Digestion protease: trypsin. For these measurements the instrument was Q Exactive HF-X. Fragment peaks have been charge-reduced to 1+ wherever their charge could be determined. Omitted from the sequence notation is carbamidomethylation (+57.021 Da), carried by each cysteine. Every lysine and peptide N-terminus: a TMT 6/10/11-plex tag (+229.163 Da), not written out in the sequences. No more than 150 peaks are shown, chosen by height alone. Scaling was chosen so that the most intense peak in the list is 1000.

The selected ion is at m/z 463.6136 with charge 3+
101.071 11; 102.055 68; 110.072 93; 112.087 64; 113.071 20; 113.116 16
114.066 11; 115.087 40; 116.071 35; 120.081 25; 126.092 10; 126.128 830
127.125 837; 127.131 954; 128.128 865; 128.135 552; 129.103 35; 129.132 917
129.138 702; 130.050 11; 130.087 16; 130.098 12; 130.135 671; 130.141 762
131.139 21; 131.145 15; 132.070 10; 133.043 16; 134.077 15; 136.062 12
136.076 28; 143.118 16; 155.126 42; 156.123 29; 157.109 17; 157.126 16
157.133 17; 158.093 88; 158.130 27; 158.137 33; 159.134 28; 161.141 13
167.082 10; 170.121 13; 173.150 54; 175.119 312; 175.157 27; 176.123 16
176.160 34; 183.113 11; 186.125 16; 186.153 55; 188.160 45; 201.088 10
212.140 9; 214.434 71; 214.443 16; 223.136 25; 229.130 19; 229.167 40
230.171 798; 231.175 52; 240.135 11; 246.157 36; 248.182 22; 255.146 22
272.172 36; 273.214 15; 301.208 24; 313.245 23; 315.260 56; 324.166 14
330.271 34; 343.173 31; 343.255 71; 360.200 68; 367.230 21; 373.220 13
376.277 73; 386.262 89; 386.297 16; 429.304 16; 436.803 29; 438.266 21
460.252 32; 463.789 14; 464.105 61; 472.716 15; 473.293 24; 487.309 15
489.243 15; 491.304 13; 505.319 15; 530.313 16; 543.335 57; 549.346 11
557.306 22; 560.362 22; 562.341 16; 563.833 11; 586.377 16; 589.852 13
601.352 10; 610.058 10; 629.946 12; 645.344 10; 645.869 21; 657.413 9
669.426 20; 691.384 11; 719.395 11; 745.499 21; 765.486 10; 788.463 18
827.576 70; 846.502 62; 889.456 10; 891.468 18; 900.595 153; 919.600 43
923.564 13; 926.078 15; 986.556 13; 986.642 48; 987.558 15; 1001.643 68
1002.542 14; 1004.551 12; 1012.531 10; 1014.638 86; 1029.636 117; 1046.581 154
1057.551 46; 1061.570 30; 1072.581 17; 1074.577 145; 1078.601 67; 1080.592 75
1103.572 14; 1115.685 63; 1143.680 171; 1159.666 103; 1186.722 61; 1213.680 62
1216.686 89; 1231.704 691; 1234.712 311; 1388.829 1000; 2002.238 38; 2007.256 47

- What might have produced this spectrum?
  - LAEKENAR, almost certain, 99%

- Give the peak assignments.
  102.055  immonium E
112.087  immonium R-NH3
126.128  reporter ion
127.125  reporter ion
127.131  reporter ion
128.128  reporter ion
128.135  reporter ion
129.132  reporter ion
129.138  reporter ion
130.135  reporter ion
130.141  reporter ion
131.139  reporter ion
131.145  reporter ion
157.109  y1-H2O
158.093  y1-NH3
175.119  y1
176.123  y1 M+1
229.130  y2-NH3
230.171  tag ion
231.175  tag ion M+1
246.157  y2
315.260  a1
343.173  y3-NH3
343.255  b1
360.200  y3
386.297  a2
489.243  y4
543.335  b3
563.833  b6-NH3++
846.502  y5
900.595  b4
1001.643  a5
1029.636  b5
1046.581  y7
1115.685  a6
1143.680  b6
1388.829  parent

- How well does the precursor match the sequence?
  We calculate m/z 463.6136, so the error is 0.0 ppm.

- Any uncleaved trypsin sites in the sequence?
  Cleavage did not occur after K4; the total is 1.

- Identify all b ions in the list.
  b1, b3, b4, b5 and b6.

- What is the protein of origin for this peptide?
  Glucose 1,6-bisphosphate synthase (PGM2L1, Q6PCE3), residues 319 to 326.